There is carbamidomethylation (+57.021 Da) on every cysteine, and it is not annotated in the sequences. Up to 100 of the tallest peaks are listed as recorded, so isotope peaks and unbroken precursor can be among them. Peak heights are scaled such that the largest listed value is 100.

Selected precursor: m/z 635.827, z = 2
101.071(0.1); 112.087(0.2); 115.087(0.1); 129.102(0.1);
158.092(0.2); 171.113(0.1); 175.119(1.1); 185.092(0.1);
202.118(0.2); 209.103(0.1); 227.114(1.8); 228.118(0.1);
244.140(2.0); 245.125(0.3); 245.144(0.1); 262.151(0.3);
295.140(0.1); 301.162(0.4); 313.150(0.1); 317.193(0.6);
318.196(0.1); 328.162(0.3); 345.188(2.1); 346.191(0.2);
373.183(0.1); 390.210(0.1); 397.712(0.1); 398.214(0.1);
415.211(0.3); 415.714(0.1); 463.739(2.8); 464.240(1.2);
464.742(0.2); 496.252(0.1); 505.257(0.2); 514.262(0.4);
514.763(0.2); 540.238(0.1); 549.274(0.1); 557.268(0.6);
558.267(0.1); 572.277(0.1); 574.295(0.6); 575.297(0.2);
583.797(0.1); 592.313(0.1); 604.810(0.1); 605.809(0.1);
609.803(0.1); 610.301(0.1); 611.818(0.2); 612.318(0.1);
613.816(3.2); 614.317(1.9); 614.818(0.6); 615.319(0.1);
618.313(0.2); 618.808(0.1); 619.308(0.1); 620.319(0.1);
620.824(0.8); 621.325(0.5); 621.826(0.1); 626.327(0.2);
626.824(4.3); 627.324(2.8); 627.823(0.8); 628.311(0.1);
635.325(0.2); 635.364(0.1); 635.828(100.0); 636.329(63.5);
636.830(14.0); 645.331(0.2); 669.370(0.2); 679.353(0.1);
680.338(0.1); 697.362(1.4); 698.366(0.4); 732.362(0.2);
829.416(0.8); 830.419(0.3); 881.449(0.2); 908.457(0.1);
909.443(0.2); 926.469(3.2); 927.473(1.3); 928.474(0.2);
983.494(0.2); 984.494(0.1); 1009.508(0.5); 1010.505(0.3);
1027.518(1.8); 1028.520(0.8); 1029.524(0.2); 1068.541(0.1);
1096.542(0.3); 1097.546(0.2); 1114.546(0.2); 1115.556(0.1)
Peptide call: SRTPPSAPSQSR
Confidence: 99%
Modified residues: none
Formula: C51H87N19O19
Bond coverage: 11 of 11
Protein: Serine/arginine repetitive matrix protein 2 (SRRM2, Q9UQ35)
Position in protein: 2407-2418
Observed mass: 1269.639 Da
Order not shown by the fragments: none
Peak labels:
175.12,y(1)
262.15,y(2)
390.21,y(3)
574.30,y(5)
645.33,y(6)
732.36,y(7)
829.42,y(8)
415.21,y(8)^2+
926.47,y(9)
463.74,y(9)^2+
1027.52,y(10)
514.26,y(10)^2+
592.31,y(11)^2+
244.14,b(2)
345.19,b(3)
626.33,b(6)
697.36,b(7)
397.71,b(8)^2+
881.45,b(9)
1009.51,b(10)
505.26,b(10)^2+
1096.54,b(11)
158.09,y(1)-17
245.13,y(2)-17
373.18,y(3)-17
557.27,y(5)-17
628.31,y(6)-17
908.46,y(9)-18
909.44,y(9)-17
583.80,y(11)-17^2+
227.11,b(2)-17
328.16,b(3)-17
679.35,b(7)-18
680.34,b(7)-17
496.25,b(10)-18^2+
317.19,a(3)
669.37,a(7)
1068.54,a(11)
626.82,p-18^2+
635.83,p^2+
185.09,internal PS
295.14,internal PSQ-18
313.15,internal PSQ
101.07,immonium Q
112.09,immonium R-17
228.12,b(2)-17 isotope
245.14,b(2) isotope
318.20,a(3) isotope
346.19,b(3) isotope
415.71,y(8)^2+ isotope
464.24,y(9)^2+ isotope
464.74,y(9)^2+ 2nd isotope
514.76,y(10)^2+ isotope
558.27,y(5)-17 isotope
575.30,y(5) isotope
627.32,p-18^2+ isotope
627.82,p-18^2+ 2nd isotope
636.33,p^2+ isotope
636.83,p^2+ 2nd isotope
698.37,b(7) isotope
830.42,y(8) isotope
927.47,y(9) isotope
928.47,y(9) 2nd isotope
1010.51,b(10) isotope
1028.52,y(10) isotope
1029.52,y(10) 2nd isotope
1097.55,b(11) isotope

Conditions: The material is from Homo sapiens. Sample details: strain: HEK293T; material: cells; treatment: MAGED2 R446C bait; genotype: MAGED2 R446C. Proteolysis was carried out with trypsin. Fragmentation = HCD.